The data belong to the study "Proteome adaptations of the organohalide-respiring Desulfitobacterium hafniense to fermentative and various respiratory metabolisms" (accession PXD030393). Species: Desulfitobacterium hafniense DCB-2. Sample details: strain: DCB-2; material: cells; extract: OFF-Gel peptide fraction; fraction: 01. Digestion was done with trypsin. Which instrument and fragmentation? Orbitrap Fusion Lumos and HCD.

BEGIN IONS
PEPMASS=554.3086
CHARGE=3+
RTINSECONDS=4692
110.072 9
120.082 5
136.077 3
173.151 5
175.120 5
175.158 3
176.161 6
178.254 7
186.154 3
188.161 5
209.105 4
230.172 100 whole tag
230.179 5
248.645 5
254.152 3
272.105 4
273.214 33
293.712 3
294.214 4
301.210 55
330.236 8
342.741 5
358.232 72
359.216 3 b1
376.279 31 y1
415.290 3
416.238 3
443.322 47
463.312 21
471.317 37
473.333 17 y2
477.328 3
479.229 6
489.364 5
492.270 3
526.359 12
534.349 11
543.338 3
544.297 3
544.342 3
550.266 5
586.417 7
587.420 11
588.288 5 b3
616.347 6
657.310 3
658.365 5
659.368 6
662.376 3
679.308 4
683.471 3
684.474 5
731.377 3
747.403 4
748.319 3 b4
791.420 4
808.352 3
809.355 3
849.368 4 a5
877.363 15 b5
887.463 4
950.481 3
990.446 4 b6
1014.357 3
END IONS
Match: (+229.16)-ENDC(+57.02)EIVVPK(+229.16) [fairly high, 90%]
Mods: a TMT 6/10/11-plex tag on the N-terminus, carbamidomethylation on C4 and a TMT 6/10/11-plex tag on K10
Formula: C66[13C]8H123N15[15N]2O23S
Theoretical neutral mass: 1659.8908 Da
Error: +7.9 ppm
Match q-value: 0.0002
Protein: Glycolate oxidase iron-sulfur subunit (Dhaf_4517, B8FWM0)
Observed mass: 1659.904 Da
Probable second peptide in the scan: (+229.16)-EALDSASAPPIK(+229.16)/3 at m/z 553.00, with y2 489.364, b3 543.338, y3 586.417, b4 658.365, y4 683.471